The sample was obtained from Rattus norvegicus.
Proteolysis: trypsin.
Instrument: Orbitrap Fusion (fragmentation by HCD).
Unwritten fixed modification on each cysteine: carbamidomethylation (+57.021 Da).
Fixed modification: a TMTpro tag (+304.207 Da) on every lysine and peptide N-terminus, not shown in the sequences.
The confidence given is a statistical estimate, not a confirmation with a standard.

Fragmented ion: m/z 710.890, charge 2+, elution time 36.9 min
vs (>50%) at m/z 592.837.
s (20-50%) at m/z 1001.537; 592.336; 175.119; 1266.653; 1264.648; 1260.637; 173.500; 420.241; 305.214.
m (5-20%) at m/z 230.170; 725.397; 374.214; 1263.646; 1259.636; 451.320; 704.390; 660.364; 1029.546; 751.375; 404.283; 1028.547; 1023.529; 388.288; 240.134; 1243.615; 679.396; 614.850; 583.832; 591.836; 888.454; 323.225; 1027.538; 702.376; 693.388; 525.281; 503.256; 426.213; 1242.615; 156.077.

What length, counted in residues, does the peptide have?
It contains 10 residues.

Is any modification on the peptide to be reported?
None.

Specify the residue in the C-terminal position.
Arginine, symbol R.

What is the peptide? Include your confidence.
DLGNLTEAQR
Probability: 99%

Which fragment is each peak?
175.119 -> y1, 305.214 -> cleaved tag, 374.214 -> y3, 420.241 -> b1, 503.256 -> y4, 702.376 -> prec-NH3^2, 704.390 -> b4, 888.454 -> y8, 1001.537 -> y9, 1029.546 -> b7-H2O